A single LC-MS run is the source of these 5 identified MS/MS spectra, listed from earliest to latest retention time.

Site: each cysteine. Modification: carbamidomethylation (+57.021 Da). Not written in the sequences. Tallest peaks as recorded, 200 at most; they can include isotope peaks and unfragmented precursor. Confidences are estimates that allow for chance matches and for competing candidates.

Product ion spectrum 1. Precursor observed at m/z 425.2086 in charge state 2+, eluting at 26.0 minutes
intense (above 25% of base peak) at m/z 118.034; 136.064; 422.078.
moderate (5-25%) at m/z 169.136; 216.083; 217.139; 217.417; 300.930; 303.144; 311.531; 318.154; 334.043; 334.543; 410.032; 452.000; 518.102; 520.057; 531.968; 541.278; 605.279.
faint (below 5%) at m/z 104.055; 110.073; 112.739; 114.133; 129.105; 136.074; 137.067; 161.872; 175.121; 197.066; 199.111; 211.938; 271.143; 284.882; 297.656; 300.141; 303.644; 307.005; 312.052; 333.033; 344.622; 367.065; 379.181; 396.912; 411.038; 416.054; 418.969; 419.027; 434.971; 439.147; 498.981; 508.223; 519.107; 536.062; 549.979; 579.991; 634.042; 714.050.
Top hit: IMPEGM[+15.9949]R
Posterior probability: 90%
Cleavages seen: 4 of 6
Peaks accounted for: 303.144 (y5^2), 605.279 (y5), 217.139 (a2), 541.278 (y5-64), 303.644 (y5^2 M+1), 271.143 (y5-64^2), 104.055 (M immonium), 508.223 (y4), 175.121 (y1), 379.181 (y3)

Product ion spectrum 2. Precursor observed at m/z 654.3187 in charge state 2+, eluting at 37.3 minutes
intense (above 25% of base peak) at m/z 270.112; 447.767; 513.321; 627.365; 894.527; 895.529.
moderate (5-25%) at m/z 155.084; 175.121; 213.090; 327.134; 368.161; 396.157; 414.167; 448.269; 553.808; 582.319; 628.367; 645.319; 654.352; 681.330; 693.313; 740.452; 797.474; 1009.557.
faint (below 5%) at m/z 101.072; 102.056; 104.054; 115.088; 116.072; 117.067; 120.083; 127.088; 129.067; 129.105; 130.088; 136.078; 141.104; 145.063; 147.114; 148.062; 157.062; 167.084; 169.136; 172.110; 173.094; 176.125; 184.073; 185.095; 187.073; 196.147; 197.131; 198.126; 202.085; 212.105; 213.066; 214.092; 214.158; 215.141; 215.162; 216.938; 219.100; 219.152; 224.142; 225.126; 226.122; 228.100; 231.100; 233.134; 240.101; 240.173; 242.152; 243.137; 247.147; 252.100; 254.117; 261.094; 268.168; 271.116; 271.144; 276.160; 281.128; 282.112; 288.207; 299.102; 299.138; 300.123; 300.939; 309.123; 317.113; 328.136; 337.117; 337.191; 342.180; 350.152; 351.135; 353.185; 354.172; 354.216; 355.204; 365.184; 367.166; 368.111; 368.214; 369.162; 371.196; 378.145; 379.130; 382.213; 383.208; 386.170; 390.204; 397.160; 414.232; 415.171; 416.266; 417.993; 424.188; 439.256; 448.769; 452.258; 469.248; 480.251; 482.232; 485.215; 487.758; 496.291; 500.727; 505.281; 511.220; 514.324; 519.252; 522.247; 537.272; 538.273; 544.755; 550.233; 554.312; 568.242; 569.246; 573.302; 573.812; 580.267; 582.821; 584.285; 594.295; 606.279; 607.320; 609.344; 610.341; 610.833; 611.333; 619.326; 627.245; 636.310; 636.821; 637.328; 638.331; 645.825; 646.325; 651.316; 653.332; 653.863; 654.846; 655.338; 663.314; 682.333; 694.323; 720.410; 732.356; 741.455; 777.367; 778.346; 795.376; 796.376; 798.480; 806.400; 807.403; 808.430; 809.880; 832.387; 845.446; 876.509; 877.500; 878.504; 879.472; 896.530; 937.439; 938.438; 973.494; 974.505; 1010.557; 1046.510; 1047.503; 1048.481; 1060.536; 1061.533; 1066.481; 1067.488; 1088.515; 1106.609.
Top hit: QIEMLSSENEK
Posterior probability: 90%
Cleavages seen: 8 of 10 | Source protein: Chromosome partition protein Smc (smc, A0A7Z8CXQ5) | Protein positions: 791-801
Peaks accounted for: 645.319 (precursor-18^2), 693.313 (y6), 645.825 (precursor-18^2 M+1), 214.158 (a2), 1066.481 (y9), 354.172 (b3-17), 806.400 (y7), 129.105 (y1-18), 937.439 (y8), 606.279 (y5), 225.126 (b2-17), 1067.488 (y9 M+1), 147.114 (y1), 102.056 (E immonium), 242.152 (b2), 104.054 (M immonium), 646.325 (precursor-18^2 M+2), 224.142 (b2-18), 485.215 (b4-17), 1048.481 (y9-18), 371.196 (b3), 353.185 (b3-18), 807.403 (y7 M+1), 938.438 (y8 M+1), 390.204 (y3), 130.088 (y1-17), 101.072 (a1), 276.160 (y2), 215.162 (a2 M+1)
Probable second peptide in the scan: SGGPDPGINPQLR, 2+, precursor 654.35. Ions: 145.063 (b2), 175.121 (y1), 202.085 (b3), 288.207 (y2), 299.138 (b4), 414.167 (b5), 416.266 (y3), 511.220 (b6), 513.321 (y4), 568.242 (b7), 627.365 (y5), 681.330 (b8), 740.452 (y6), 795.376 (b9), 797.474 (y7), 894.527 (y8), 1009.557 (y9), 1106.609 (y10)

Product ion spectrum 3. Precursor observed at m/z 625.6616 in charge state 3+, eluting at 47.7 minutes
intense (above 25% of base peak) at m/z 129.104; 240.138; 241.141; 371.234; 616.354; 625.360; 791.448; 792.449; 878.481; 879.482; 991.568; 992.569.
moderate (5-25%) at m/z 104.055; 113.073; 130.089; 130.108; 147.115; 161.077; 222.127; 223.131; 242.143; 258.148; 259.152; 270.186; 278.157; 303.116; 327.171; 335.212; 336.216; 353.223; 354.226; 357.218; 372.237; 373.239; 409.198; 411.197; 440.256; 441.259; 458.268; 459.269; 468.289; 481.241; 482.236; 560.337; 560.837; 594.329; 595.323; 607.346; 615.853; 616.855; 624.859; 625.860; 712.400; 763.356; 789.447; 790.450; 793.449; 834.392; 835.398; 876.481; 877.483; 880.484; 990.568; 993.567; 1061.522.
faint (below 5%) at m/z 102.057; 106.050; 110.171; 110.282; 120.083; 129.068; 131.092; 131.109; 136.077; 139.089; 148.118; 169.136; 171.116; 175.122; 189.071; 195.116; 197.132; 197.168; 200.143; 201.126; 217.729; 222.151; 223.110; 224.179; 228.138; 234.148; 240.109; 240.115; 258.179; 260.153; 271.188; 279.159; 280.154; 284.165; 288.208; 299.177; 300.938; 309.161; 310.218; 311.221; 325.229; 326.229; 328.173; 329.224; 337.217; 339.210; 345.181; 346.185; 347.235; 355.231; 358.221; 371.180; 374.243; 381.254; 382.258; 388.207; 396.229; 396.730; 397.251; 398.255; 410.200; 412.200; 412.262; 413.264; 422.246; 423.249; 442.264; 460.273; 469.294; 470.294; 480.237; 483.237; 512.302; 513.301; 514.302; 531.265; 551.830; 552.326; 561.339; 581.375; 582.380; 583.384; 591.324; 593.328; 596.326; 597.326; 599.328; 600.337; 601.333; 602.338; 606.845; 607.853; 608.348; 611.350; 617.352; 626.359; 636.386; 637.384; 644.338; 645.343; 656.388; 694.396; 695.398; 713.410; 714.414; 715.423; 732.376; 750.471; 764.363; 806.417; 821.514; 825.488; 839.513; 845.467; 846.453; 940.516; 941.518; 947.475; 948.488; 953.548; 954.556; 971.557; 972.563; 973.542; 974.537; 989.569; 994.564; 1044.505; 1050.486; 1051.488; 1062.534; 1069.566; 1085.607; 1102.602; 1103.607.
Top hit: YKADLSQEDITTYLSK
Posterior probability: 90%
Cleavages seen: 9 of 15 | Source protein: Uncharacterized protein (CKN69_01465, A0A2R7ZYL4) | Protein positions: 161-176
Peaks accounted for: 129.104 (y1-18), 130.108 (y1-18 M+1), 147.115 (y1), 335.212 (a3), 712.400 (y6), 130.089 (y1-17), 594.329 (y5-17), 611.350 (y5), 713.410 (y6 M+1), 102.057 (E immonium), 694.396 (y6-18), 148.118 (y1 M+1), 940.516 (y8), 329.224 (y3-18), 136.077 (Y immonium), 1050.486 (b9), 714.414 (y6 M+2), 591.324 (b5), 347.235 (y3), 234.148 (y2), 1069.566 (y9), 806.417 (b7), 131.092 (y1-17 M+1), 941.518 (y8 M+1), 825.488 (y7), 1051.488 (b9 M+1), 715.423 (y6 M+3)

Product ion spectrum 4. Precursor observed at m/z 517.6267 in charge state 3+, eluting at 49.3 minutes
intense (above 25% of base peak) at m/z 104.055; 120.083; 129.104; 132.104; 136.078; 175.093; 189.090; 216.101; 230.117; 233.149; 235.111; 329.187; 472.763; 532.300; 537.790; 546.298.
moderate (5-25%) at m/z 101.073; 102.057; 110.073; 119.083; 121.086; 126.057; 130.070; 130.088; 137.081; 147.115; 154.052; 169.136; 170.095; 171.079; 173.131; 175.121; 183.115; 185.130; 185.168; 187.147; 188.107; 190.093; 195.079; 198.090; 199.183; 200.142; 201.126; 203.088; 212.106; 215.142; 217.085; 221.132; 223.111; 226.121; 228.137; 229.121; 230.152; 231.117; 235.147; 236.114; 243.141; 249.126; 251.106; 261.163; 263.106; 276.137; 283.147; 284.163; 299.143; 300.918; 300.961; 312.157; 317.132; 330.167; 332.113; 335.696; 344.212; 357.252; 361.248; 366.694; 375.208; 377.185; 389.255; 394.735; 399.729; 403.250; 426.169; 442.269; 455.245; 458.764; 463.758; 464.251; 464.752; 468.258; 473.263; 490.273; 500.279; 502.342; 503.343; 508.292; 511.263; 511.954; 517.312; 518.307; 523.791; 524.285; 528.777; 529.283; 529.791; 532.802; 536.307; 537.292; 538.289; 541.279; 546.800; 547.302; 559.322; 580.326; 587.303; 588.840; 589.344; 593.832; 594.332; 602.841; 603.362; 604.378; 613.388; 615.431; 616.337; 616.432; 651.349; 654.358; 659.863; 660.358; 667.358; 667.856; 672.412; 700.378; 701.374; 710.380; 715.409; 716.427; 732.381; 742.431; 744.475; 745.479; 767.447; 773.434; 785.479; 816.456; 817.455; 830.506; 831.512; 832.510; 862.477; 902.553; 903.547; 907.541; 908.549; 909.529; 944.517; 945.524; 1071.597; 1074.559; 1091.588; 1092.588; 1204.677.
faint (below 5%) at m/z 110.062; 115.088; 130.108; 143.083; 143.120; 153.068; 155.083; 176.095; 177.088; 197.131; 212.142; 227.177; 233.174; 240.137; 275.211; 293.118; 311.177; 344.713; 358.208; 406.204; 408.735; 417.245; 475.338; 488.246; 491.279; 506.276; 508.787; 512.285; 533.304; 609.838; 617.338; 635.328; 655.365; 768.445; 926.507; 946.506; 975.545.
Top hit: KTKEEVTQFINTL
Posterior probability: 99%
Cleavages seen: 9 of 12
Peaks accounted for: 120.083 (F immonium), 132.104 (y1), 329.187 (y3-18), 546.298 (b9^2), 233.149 (y2), 472.763 (b8^2), 537.790 (b9-17^2), 546.800 (b9^2 M+1), 215.142 (y2-18), 473.263 (b8^2 M+1), 464.251 (b8-17^2), 715.409 (b6), 235.147 (b4-18^2), 1091.588 (b9), 944.517 (b8), 102.057 (E immonium), 538.289 (b9-17^2 M+1), 537.292 (b9-18^2), 589.344 (y5-18), 330.167 (y3-17), 659.863 (b11^2), 377.185 (int. TQF), 101.073 (Q immonium), 602.841 (b10^2), 660.358 (b11^2 M+1), 1092.588 (b9 M+1), 945.524 (b8 M+1), 816.456 (b7), 547.302 (b9^2 M+2), 616.337 (b5), 463.758 (b8-18^2), 230.152 (b2), 464.752 (b8-17^2 M+1), 375.208 (int. FIN), 442.269 (y4-18), 511.954 (precursor-17^3), 121.086 (F immonium M+1), 594.332 (b10-17^2), 490.273 (int. TQFI), 817.455 (b7 M+1), 399.729 (b7-18^2), 1074.559 (b9-17), 593.832 (b10-18^2), 710.380 (b12^2), 651.349 (b11-17^2), 1204.677 (b10), 617.338 (b5 M+1), 926.507 (b8-18), 512.285 (precursor-17^3 M+1), 212.142 (b2-18), 408.735 (b7^2), 358.208 (b6^2)
Probable second peptide in the scan: SEDFYYEILNKK, 3+, precursor 516.93. Ions: 147.115 (y1), 217.085 (b2), 275.211 (y2), 332.113 (b3), 389.255 (y3), 502.342 (y4), 615.431 (y5), 744.475 (y6), 907.541 (y7)

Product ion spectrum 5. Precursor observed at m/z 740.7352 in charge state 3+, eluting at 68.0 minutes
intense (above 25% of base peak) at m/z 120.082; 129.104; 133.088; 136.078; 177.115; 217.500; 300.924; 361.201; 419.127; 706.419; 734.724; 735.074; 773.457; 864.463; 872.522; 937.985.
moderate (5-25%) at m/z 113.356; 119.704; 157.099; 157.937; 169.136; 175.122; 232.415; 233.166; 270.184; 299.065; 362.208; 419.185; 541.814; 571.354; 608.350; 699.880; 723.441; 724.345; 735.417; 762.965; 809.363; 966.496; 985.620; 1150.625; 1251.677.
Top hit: QM[+15.9949]QEYLPVTELVEEVLKR
Posterior probability: 90%
Cleavages seen: 7 of 17 | Source protein: ATP-dependent DNA helicase (pcrA, A0AAW8R718) | Protein positions: 472-489
Peaks accounted for: 706.419 (y12^2), 136.078 (Y immonium), 872.522 (y7), 773.457 (y6), 734.724 (precursor-18^3), 762.965 (y13^2), 985.620 (y8), 809.363 (b6), 608.350 (y10^2), 175.122 (y1)

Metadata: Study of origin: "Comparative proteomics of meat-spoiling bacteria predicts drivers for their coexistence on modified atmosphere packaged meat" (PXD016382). Conditions of this sample: material: bacterial cells; medium: meat simulation medium; time: exponential growth phase. The digestion used trypsin. Peptides were fragmented with HCD and the spectra were recorded on Q Exactive HF-X.